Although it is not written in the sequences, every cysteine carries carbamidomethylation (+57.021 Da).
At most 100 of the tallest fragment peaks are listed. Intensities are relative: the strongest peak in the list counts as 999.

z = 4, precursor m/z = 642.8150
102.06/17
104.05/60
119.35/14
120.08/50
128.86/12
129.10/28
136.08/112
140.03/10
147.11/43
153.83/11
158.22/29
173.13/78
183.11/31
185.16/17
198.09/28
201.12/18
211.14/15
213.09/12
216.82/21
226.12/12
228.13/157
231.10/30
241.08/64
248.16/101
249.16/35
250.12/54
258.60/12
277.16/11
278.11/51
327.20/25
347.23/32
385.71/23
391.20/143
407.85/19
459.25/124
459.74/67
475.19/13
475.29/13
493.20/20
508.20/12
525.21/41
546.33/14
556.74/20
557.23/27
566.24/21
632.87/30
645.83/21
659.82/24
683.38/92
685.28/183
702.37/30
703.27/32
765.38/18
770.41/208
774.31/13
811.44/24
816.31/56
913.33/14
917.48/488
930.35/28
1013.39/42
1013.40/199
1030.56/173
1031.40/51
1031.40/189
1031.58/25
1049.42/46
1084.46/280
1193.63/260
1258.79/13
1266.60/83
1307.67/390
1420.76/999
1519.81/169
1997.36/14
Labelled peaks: y1 +K 147.11 | y2 +T 248.16 | y3 +V 347.23 | y4 +Q 475.29 | y5 +A 546.33 | y6 +H 683.38 | y7 +S 770.41 | y7^2 385.71 | y8 +F 917.48 | y8^2 459.25 | y9 +I 1030.56 | y10 +Y 1193.63 | y11 +N 1307.67 | y12 +L 1420.76 | y13 +V 1519.81 | b9 1049.42 | b9^2 525.21 | y1-H2O 129.10 | y11-NH3^2 645.83 | y12-NH3^2 702.37 | b2-H2O 241.08 | b6-H2O 685.28 | b7-H2O 816.31 | b8-H2O 930.35 | b9-H2O 1031.40 | b10-NH3^2 566.24 | a1 102.06 | a2 231.10 | int. TV-CO 173.13 | int. TV-H2O 183.11 | int. TV 201.12 | int. LN 228.13 | int. YI-CO 249.16 | int. NY-CO 250.12 | int. YI 277.16 | int. NY 278.11 | int. VLN 327.20 | int. LNY 391.20 | immonium M 104.05 | immonium F 120.08 | immonium Y 136.08
Candidate sequences:
1. EENKSDMNTVLNYIFSHAQVTK (confidence 0.99)
Formula: C111H174N30O38S
Monoisotopic mass: 2567.2326 Da
Mass error: -0.7 ppm
Share of listed intensity explained: 79%
Backbone bonds with an ion: 13 of 21
Protein's organism: Homo sapiens
Precursor neutral mass: 2567.231 Da

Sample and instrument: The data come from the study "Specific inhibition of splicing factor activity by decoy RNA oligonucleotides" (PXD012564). The sample analysed here came from Homo sapiens. Conditions of this sample: strain: HEK293; material: nuclear extract; extract: biotinylated RNA oligonucleotide pull-down. The proteins underwent trypsin digestion. Spectrometer: Q Exactive. These are deconvoluted peaks, so an ion of higher charge, the precursor included, can appear at its 1+ m/z.